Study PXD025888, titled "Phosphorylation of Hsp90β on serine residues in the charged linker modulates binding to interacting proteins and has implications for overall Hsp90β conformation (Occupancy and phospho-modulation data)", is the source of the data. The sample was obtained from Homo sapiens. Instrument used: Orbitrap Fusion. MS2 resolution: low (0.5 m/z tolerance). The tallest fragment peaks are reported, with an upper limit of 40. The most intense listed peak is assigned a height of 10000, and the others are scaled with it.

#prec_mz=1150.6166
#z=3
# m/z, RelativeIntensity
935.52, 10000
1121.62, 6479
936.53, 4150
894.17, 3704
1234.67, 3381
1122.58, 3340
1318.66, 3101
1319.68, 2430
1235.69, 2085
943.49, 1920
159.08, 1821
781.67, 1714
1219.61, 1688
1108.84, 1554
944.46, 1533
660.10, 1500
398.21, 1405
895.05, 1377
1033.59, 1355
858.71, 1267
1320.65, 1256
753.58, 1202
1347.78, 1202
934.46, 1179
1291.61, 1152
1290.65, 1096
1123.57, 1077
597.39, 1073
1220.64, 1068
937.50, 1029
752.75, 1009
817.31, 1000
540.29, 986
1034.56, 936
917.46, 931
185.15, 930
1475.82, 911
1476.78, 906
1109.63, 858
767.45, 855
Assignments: none
Best candidate: not identified
Neutral mass: 3448.828 Da